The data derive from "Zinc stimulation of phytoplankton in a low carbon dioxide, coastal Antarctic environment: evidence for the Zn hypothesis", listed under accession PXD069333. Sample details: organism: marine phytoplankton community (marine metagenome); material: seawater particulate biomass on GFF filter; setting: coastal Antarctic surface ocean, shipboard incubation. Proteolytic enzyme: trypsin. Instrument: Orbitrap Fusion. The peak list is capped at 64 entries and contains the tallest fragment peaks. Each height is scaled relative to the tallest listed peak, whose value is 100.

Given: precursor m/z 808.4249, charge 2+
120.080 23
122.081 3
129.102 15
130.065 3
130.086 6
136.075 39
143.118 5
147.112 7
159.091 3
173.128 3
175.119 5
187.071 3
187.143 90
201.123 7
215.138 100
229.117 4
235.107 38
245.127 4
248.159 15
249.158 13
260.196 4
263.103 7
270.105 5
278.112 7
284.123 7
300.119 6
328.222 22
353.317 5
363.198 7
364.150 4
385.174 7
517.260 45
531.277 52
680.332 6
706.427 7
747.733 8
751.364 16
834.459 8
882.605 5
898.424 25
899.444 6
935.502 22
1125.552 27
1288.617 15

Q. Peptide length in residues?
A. It contains 15 residues.

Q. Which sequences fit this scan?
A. TLLYGGIFAYPGDTK, 99%

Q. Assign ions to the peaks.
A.
y(1)	147.112
y(2)	248.159
y(5)	517.260
y(6)	680.332
y(7)	751.364
y(8)	898.424
y(11)	1125.552
y(12)	1288.617
b(2)	215.138
b(3)	328.222
y(1)-H2O	129.102
y(1)-NH3	130.086
a(2)	187.143
internal AY	235.107
internal YGG	278.112
imm(F)	120.080
imm(Y)	136.075

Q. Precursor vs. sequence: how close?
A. Against the calculated m/z of 808.4220, the error is +3.6 ppm.

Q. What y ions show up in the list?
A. y1, y2, y5, y6, y7, y8, y11 and y12.

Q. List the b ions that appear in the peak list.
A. b2 and b3.

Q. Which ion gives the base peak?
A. m/z: 215.138 | Ion: b(2) | Description: the first 2 residues (TL), charge 1+